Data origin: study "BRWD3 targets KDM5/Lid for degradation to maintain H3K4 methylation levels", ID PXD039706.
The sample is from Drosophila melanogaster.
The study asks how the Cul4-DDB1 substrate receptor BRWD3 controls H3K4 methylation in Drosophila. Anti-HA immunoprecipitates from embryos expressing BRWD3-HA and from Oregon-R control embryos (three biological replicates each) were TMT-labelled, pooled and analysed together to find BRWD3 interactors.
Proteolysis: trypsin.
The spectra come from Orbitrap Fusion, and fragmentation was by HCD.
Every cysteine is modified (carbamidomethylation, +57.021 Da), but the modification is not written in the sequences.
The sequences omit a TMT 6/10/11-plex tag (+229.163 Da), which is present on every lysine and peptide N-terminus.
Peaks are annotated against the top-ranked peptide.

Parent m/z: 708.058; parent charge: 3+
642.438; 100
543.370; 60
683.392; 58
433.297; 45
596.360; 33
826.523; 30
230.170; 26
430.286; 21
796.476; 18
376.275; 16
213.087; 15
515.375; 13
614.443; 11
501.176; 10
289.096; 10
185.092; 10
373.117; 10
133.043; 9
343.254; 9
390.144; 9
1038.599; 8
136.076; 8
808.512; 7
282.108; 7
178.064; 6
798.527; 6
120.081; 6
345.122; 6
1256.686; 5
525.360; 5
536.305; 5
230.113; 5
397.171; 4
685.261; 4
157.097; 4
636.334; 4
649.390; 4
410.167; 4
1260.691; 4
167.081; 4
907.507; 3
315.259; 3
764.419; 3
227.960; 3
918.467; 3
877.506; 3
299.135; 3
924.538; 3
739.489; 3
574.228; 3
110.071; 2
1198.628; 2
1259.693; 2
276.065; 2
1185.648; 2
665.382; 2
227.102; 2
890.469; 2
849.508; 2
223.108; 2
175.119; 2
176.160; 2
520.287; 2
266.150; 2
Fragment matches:
* 376.28 = y_1
* 433.30 = y_2
* 596.36 = y_3
* 683.39 = y_4
* 796.48 = y_5
* 924.54 = y_6
* 343.25 = b_1
* 430.29 = b_2
* 543.37 = b_3
* 642.44 = b_4
* 739.49 = b_5
* 826.52 = b_6
* 1038.60 = b_8
* 1198.63 = b_9
* 665.38 = y_4-H2O
* 907.51 = y_6-NH3
* 525.36 = b_3-H2O
* 808.51 = b_6-H2O
* 315.26 = a_1
* 515.38 = a_3
* 614.44 = a_4
* 798.53 = a_6
* 157.10 = int PS-CO
* 167.08 = int PS-H2O
* 185.09 = int PS
* 213.09 = int PD
* 276.07 = int DC
* 289.10 = int CQ
* 373.12 = int PDC
* 397.17 = int PSPD
* 501.18 = int PDCQ
* 685.26 = int PSPDCQ
* 133.04 = C(cam) immonium
* 136.08 = Y immonium
* 230.17 = cleaved tag
Leading candidate: LSLVPSPDCQLSYGK, confident, 99%
Chemical formula: C89[13C]8H158N20[15N]2O28S
Calculated mass: 2121.1546 Da
Matched intensity: 85%
Backbone bonds with an ion: 13 of 14
Protein: Chorion peroxidase (Pxt, Q9VEG6)
Location: 381-395